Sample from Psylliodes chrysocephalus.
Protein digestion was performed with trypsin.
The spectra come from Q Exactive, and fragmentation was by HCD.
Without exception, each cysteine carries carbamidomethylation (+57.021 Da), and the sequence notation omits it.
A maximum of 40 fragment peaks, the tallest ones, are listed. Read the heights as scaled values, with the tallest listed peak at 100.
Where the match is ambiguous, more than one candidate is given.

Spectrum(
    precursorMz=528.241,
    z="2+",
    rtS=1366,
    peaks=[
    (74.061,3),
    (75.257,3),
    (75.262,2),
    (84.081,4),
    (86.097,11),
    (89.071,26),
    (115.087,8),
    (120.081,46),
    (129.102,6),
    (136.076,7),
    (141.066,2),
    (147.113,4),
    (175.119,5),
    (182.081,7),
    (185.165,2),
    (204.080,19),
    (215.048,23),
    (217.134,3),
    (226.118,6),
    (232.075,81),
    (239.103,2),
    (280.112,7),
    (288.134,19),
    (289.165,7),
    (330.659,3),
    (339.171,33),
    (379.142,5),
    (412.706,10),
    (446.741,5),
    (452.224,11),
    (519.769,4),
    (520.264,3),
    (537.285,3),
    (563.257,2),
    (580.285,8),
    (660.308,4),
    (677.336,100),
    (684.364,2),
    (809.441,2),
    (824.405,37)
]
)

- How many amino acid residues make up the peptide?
  It contains 9 residues.

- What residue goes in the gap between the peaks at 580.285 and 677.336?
  Difference 97.051, in line with proline (P) (residue mass 97.053).

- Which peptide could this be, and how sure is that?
  ACFPQYGGR 99%

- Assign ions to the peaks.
  677.336 is y6, 232.075 is b2, 120.081 is Imm-F, 824.405 is y7, 339.171 is y6(2+), 204.080 is a2, 452.224 is y4, 412.706 is y7(2+), 580.285 is y5, 289.165 is y3, 136.076 is Imm-Y, 226.118 is int. PQ, 379.142 is b3, 175.119 is y1, 660.308 is y6-NH3, 330.659 is y6-NH3(2+), 563.257 is y5-NH3

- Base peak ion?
  The signal at m/z 677.336 corresponds to y6, namely the last 6 residues (PQYGGR), charge 1+.

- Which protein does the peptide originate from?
  Transferrin-like domain-containing protein (PSYICH_LOCUS2989, A0A9P0G9J0), residues 466 to 474.